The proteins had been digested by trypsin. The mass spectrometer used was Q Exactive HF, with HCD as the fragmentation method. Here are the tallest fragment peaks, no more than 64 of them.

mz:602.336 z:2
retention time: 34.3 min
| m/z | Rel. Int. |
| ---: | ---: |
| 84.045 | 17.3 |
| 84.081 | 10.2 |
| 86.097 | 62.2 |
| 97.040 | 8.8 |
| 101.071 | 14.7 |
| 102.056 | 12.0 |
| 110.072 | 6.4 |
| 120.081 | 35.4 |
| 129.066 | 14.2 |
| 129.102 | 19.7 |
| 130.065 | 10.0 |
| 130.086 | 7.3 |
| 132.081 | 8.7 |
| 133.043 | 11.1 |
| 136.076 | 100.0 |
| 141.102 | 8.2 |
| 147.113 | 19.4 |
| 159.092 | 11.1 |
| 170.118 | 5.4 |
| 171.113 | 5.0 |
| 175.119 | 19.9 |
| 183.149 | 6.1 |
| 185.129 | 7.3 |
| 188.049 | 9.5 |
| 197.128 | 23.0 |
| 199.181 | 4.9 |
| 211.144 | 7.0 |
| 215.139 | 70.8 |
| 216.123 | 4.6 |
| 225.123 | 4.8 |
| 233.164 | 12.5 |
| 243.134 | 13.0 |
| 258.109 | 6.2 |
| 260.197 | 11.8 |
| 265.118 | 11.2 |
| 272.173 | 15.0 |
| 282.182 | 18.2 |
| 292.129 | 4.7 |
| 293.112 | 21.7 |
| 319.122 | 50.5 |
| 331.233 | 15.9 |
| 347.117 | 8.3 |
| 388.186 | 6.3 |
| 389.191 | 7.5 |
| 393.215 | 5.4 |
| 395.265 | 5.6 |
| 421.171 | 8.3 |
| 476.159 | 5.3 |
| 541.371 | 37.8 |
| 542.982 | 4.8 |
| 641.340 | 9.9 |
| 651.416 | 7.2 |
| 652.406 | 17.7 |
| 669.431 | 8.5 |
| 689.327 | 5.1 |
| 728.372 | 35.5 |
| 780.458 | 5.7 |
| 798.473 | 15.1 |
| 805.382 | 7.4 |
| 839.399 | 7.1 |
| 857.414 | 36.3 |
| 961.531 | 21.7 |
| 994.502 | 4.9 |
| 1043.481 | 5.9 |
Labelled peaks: 147.113: y1+ +K; 260.197: y2+ +L; 331.233: y3+ +A; 541.371: y5+ +PL; 669.431: y6+ +Q; 798.473: y7+ +E; 961.531: y8+ +Y; 243.134: b2+ +EI; 129.102: y1-H2O+; 130.086: y1-NH3+; 652.406: y6-NH3+; 780.458: y7-H2O+; 225.123: b2-H2O+; 388.186: b3-H2O+; 102.056: a1+; 215.139: a2+; 183.149: internal PL-CO; 185.129: internal LA; 211.144: internal PL; 258.109: internal EQ; 265.118: internal YE-CO; 282.182: internal PLA; 293.112: internal YE; 395.265: internal PLAL; 421.171: internal YEQ; 84.045: immonium E-H2O; 84.081: immonium K-NH3; 86.097: immonium L/I; 101.071: immonium Q; 136.076: immonium Y
Likeliest peptide: EIYEQPLALK
Assignment confidence: 0.99
Molecular formula: C56H90N12O17
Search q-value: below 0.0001
Stretches of unproven order: E1-I2, P6-L7